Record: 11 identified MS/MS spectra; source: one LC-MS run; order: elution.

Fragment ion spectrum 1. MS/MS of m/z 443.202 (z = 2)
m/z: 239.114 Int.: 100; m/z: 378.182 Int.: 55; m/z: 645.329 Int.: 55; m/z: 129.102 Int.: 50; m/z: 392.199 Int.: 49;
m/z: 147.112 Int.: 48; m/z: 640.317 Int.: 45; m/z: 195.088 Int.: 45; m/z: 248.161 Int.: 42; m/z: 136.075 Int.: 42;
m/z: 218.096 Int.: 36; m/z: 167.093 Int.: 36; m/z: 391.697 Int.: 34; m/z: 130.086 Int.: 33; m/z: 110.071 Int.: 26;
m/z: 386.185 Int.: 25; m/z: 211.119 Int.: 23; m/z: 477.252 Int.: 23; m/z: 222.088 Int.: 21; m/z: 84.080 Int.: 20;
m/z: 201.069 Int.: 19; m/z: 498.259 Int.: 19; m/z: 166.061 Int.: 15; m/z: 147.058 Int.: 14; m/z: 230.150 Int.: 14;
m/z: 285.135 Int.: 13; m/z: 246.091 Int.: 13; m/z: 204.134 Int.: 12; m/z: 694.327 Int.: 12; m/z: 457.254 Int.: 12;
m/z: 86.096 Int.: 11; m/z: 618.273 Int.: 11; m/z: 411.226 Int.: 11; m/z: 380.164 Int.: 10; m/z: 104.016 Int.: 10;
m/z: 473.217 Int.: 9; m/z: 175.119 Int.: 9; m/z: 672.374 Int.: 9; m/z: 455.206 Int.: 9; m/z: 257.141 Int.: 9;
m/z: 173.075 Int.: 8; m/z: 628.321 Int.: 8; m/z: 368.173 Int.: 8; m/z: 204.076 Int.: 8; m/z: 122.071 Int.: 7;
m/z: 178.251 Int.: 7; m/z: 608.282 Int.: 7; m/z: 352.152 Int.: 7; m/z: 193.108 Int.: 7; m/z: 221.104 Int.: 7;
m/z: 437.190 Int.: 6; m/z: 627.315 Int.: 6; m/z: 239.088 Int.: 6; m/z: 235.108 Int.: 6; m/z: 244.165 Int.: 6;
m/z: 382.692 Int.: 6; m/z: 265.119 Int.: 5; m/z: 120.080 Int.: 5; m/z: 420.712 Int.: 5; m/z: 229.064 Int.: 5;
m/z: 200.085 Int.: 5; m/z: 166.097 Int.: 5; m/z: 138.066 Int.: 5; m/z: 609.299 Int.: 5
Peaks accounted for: y1 = 147.112 | y2 = 204.134 | y3 = 378.182 | y4 = 477.252 | y5 = 640.317 | b2 = 246.091 | y1-H2O = 129.102 | y1-NH3 = 130.086 | a2 = 218.096 | int. C[+71.0371]YV = 437.190 | Imm-K-NH3 = 84.080 | Imm-Y = 136.075
Assignment: AC[+71.0371]YVC[+71.0371]GK (very likely)
Probable second peptide in the scan: THFSYTK (2+, m/z 442.22): b2 = 239.114 | y2 = 248.161 | b3 = 386.185 | y3 = 411.226 | b4 = 473.217 | y4 = 498.259 | y5 = 645.329

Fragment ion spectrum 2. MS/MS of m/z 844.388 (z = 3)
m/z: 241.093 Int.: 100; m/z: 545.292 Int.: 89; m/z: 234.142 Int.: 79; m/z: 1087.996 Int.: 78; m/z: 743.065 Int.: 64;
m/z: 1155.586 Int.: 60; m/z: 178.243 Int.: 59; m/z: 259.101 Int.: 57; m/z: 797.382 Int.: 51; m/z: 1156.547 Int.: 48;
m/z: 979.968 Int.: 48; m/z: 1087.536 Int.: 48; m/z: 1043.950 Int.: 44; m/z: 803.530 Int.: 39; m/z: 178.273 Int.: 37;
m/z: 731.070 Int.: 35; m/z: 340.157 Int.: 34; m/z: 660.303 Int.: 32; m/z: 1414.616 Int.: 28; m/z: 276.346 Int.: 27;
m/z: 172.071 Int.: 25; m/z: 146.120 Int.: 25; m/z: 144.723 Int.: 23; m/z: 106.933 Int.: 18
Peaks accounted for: y2 = 234.142 | y5 = 545.292 | y7 = 797.382 | y11 = 1155.586 | b2 = 172.071 | b3 = 259.101 | b3-H2O = 241.093 | b4-H2O = 340.157
Assignment: NGSVSEANSDTNSIASTVHDPVDSK (very likely)
Chemical formula: C101H163N31O45
Explained intensity: 43%
Cleavages seen: 6 of 24

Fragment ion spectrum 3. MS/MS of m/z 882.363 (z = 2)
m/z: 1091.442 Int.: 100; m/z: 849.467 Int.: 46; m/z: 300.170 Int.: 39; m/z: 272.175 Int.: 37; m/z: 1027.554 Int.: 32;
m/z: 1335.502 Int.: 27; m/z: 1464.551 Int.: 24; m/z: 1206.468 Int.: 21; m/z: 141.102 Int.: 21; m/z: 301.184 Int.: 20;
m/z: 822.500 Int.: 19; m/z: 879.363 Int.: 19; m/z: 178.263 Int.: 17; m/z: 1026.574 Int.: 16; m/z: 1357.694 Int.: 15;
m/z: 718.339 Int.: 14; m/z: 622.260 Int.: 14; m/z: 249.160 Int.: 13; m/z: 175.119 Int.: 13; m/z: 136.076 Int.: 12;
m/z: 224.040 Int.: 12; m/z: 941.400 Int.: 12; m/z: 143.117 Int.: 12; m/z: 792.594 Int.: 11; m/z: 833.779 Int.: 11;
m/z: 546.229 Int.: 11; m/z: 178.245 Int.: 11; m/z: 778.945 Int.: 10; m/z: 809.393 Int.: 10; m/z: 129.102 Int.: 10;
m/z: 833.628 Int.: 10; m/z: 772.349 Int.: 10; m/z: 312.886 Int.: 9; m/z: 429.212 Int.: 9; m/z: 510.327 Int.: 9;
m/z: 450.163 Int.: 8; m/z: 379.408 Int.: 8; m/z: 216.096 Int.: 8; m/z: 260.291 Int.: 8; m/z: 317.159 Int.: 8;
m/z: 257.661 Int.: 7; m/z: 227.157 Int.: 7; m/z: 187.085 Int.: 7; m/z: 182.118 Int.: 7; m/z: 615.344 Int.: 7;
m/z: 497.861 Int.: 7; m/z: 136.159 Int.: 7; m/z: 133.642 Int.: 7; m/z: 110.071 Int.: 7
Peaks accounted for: y1 = 175.119 | y5 = 622.260 | y7 = 879.363 | y9 = 1091.442 | y9²⁺ = 546.229 | y10 = 1206.468 | y11 = 1335.502 | y12 = 1464.551 | b2 = 300.170 | b3 = 429.212 | a2 = 272.175
Assignment: LWEEDPDQEEC[+71.0371]SGR (very likely)

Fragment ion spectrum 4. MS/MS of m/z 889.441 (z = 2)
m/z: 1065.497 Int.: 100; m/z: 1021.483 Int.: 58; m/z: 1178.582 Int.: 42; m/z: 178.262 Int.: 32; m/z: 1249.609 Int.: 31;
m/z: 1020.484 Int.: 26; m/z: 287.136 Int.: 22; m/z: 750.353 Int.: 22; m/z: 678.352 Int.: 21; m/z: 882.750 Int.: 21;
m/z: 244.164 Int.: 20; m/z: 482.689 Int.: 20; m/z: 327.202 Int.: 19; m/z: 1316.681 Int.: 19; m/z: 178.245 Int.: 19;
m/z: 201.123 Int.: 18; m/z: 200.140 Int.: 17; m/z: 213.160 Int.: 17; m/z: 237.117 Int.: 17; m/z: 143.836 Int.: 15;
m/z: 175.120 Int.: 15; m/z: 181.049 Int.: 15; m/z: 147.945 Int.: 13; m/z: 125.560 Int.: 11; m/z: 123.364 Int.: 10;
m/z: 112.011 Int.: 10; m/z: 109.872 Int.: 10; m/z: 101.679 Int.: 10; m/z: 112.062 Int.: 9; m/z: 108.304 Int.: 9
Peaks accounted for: y1 = 175.120 | y6 = 750.353 | y9 = 1065.497 | y10 = 1178.582 | y11 = 1249.609 | b3 = 287.136
Assignment: ATNLEAISIDC[+71.0371]NVSTR (very likely)

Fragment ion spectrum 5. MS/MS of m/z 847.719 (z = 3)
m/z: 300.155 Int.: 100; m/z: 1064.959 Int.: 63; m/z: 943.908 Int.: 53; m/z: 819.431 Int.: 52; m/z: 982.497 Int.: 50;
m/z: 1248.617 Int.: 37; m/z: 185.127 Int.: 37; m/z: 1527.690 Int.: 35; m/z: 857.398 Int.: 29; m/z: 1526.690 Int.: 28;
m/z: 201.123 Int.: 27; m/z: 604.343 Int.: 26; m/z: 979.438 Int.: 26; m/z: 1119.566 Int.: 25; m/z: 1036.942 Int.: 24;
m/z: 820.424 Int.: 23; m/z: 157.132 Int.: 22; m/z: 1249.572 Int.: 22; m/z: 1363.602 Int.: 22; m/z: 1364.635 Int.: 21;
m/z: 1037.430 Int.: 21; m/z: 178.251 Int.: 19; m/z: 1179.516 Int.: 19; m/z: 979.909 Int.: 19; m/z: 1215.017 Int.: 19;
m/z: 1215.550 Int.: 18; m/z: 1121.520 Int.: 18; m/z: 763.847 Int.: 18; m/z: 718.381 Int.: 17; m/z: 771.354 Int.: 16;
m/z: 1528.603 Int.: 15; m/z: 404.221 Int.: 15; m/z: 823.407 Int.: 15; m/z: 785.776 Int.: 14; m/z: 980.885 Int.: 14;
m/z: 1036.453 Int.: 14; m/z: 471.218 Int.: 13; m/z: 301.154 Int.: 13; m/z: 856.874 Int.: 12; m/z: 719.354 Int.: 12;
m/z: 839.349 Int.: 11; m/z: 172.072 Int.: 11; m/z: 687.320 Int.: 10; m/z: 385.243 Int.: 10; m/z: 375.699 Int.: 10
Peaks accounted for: y3 = 404.221 | y5 = 604.343 | y6 = 718.381 | y7 = 819.431 | y8 = 982.497 | y9 = 1119.566 | y10 = 1248.617 | y11 = 1363.602 | y12 = 1526.690 | y12²⁺ = 763.847 | y13²⁺ = 856.874 | y14²⁺ = 943.908 | y15²⁺ = 979.438 | y16²⁺ = 1036.453 | y17²⁺ = 1064.959 | y18²⁺ = 1121.520 | b2 = 185.127 | b3 = 300.155 | a2 = 157.132 | int. GN = 172.072 | int. SI = 201.123 | y12 M+1 = 1527.690
Assignment: IADLGNAC[+71.0371]WYDEHYTNSIQTR (very likely)

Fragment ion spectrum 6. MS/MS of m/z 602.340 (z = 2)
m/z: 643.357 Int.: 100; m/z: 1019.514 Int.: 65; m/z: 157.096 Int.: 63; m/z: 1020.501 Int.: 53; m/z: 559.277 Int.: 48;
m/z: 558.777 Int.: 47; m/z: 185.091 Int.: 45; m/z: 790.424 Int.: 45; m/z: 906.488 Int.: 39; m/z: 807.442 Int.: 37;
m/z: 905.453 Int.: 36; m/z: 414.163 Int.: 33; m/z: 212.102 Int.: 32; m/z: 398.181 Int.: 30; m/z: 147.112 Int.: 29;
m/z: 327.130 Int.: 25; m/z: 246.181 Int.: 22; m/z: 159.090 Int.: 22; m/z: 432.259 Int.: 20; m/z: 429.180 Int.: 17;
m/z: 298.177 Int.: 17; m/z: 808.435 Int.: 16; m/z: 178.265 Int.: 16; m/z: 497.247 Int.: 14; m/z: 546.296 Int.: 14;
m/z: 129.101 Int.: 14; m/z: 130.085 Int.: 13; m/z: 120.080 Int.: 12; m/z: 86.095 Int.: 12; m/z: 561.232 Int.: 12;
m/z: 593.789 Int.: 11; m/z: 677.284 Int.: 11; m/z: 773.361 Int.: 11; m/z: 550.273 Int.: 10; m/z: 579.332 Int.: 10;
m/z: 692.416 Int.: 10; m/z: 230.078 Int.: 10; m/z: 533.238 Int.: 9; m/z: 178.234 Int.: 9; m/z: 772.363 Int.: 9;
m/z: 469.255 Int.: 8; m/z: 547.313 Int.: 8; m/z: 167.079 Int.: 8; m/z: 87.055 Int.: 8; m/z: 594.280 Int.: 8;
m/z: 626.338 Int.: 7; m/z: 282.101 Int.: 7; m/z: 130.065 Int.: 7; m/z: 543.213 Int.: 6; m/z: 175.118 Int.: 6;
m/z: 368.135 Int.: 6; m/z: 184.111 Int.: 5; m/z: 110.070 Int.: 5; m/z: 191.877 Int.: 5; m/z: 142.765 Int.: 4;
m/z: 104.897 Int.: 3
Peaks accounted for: y1 = 175.118 | y4 = 579.332 | y5 = 692.416 | y6 = 807.442 | y7 = 906.488 | b2 = 185.091 | b3 = 298.177 | y6-NH3 = 790.424 | b2-H2O = 167.079 | a2 = 157.096 | Imm-L/I = 86.095
Assignment: SPLVDLYIQR (near certain)
Chemical formula: C55H90N14O16
Explained intensity: 25%
Cleavages seen: 6 of 9

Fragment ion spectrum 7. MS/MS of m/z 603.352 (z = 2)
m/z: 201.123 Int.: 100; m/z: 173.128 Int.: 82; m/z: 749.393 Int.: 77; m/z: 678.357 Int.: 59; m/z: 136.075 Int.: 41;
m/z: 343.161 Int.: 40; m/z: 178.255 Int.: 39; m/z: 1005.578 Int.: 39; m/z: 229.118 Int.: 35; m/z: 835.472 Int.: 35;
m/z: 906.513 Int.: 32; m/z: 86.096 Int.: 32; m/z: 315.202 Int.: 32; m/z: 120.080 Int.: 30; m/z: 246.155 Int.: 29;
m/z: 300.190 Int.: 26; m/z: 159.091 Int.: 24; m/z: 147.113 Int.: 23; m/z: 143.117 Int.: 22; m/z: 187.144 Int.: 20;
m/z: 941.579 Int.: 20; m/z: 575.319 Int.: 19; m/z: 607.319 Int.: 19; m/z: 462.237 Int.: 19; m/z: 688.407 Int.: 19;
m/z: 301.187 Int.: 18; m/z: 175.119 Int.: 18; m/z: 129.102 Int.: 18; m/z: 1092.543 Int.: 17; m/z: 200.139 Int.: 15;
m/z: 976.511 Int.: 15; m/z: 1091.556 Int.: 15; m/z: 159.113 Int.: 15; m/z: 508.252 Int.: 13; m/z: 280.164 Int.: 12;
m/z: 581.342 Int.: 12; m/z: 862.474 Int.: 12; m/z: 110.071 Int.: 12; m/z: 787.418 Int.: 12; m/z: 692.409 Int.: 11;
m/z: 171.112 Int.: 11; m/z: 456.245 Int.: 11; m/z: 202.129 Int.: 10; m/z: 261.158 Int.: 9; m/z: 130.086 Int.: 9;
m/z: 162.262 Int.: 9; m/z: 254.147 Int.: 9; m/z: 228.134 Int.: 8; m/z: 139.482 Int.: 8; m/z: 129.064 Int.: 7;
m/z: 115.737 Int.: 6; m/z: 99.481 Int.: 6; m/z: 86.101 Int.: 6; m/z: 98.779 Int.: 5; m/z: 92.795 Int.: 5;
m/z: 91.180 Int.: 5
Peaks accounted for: y1 = 147.113 | y3 = 315.202 | y4 = 462.237 | y5 = 575.319 | y6 = 688.407 | y7 = 835.472 | y8 = 906.513 | y9 = 1005.578 | b2 = 201.123 | b3 = 300.190 | y1-H2O = 129.102 | y1-NH3 = 130.086 | y2-H2O = 200.139 | y9-CH4SO = 941.579 | a2 = 173.128 | Imm-L/I = 86.096 | Imm-F = 120.080
Assignment: TVVAFLIM[Oxidation]PAK (near certain)
Chemical formula: C57H96N12O14S
Explained intensity: 44%
Cleavages seen: 8 of 10

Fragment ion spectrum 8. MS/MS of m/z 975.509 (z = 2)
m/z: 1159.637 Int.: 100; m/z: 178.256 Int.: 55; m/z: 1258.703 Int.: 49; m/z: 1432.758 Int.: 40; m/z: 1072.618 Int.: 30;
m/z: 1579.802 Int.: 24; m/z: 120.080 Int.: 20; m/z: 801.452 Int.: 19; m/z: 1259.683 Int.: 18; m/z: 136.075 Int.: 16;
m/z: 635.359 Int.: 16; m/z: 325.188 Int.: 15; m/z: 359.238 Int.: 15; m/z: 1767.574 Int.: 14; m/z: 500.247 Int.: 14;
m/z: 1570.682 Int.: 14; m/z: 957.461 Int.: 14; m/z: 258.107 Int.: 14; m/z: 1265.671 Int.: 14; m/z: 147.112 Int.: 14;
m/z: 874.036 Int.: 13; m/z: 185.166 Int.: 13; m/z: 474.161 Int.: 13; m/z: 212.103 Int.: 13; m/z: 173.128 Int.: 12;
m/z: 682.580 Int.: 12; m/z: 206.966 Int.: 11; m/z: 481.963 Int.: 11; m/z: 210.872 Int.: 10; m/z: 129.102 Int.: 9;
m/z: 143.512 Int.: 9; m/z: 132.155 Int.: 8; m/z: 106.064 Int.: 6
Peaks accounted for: y3 = 359.238 | y7 = 801.452 | y11 = 1159.637 | y12 = 1258.703 | y13 = 1432.758 | y14 = 1579.802 | b3 = 258.107 | b5-H2O = 500.247 | Imm-F = 120.080
Assignment: EAGLFC[+71.0371]VSGTLSNQIAIR (very likely)

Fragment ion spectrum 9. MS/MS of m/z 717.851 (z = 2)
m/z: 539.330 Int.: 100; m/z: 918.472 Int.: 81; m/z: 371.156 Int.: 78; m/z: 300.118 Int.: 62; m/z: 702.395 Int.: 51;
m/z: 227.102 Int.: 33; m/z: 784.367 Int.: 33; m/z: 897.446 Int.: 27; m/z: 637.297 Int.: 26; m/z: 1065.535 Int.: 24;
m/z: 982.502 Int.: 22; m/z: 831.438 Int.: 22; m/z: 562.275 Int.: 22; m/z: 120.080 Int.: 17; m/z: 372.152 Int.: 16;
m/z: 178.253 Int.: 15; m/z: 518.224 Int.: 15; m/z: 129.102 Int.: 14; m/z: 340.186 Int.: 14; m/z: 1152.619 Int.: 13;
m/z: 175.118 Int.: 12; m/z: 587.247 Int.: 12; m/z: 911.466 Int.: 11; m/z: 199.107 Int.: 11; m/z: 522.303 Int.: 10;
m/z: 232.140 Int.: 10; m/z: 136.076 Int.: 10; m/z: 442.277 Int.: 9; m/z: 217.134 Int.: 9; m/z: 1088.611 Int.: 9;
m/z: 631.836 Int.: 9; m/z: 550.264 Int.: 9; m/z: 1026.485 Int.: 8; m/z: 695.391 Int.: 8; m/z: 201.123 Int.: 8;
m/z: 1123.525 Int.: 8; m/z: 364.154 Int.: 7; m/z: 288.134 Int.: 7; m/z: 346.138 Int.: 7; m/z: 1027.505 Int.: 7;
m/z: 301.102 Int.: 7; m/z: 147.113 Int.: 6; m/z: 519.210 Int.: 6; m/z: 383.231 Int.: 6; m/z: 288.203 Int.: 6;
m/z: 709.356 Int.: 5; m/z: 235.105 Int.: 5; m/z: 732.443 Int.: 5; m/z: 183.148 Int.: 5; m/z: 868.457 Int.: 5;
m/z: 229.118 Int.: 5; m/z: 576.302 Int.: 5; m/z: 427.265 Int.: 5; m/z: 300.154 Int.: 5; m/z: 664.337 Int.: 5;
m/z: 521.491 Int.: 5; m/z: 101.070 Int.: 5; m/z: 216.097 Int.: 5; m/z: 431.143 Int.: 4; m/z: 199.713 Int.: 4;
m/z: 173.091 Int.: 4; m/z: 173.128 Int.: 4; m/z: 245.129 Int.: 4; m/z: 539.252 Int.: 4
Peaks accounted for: y1 = 147.113 | y5 = 550.264 | y6 = 637.297 | y7 = 784.367 | y8 = 897.446 | y9 = 1026.485 | y10²⁺ = 562.275 | y1-H2O = 129.102 | Imm-Q = 101.070 | Imm-F = 120.080
Assignment: [-17.0265]-QSIPELFSGAC[+71.0371]TK (very likely)

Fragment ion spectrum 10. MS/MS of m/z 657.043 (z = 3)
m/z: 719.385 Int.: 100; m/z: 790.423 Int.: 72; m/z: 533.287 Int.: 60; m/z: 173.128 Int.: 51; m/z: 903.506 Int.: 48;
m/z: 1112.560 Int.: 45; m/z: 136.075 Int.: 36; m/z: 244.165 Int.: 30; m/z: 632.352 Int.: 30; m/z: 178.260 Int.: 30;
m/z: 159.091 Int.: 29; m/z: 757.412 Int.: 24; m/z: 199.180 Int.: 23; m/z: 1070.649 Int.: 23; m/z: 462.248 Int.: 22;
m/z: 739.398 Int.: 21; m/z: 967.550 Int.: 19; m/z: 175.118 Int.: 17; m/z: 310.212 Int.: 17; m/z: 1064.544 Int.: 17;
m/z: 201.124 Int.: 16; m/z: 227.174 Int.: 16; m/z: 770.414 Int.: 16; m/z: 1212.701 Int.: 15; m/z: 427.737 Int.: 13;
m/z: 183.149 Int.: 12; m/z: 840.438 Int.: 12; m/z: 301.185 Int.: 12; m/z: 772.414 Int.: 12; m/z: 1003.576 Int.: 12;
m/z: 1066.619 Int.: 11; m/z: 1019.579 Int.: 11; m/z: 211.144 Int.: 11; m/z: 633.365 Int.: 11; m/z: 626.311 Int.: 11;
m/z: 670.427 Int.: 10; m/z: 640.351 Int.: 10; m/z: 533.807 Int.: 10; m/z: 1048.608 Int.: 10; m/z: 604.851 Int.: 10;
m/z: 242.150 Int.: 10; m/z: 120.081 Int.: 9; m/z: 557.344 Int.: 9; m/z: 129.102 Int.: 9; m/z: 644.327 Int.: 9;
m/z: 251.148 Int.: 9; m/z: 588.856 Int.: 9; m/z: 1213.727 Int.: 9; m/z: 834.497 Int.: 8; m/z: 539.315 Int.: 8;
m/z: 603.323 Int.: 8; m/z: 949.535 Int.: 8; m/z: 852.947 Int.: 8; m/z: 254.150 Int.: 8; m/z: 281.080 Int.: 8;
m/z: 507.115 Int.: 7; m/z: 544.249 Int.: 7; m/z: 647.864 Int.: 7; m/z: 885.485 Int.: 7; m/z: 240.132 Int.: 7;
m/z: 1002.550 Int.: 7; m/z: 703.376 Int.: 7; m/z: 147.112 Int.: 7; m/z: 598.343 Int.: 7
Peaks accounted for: y1 = 175.118 | y3 = 462.248 | y4 = 533.287 | y5 = 632.352 | y6 = 719.385 | y7 = 790.423 | y8 = 903.506 | y11 = 1212.701 | b2 = 227.174 | b6 = 644.327 | b7 = 757.412 | b9 = 967.550 | b10 = 1066.619 | y7-H2O = 772.414 | y8-H2O = 885.485 | y11-NH3²⁺ = 598.343 | b6-H2O = 626.311 | b7-H2O = 739.398 | b9-H2O = 949.535 | b10-H2O = 1048.608 | a2 = 199.180 | int. SI-CO = 173.128 | int. IP-CO = 183.149 | int. SI = 201.124 | int. IP = 211.144 | int. IQ = 242.150 | int. PLV = 310.212
Assignment: LIQSDSIPLVLASVAC[+71.0371]IR (very likely)

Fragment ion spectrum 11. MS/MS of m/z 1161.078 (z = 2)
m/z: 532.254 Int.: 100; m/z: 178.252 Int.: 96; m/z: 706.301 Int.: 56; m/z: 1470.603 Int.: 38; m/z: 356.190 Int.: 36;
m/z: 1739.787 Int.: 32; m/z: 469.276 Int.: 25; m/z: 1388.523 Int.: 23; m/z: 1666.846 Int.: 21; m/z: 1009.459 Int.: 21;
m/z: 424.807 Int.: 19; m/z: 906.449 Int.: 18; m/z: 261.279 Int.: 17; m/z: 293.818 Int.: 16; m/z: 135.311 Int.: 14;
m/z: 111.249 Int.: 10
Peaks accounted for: y4 = 532.254 | y5 = 706.301 | y8 = 1009.459 | y12 = 1470.603 | y15 = 1739.787 | b4 = 356.190 | b5 = 469.276
Assignment: AGINILGLVENMSGFVC[+71.0371]PNC[+71.0371]K (very likely)

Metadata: Sample conditions: organism: Saccharomyces cerevisiae. Cleavage enzyme: trypsin. For these spectra the fragmentation method was HCD.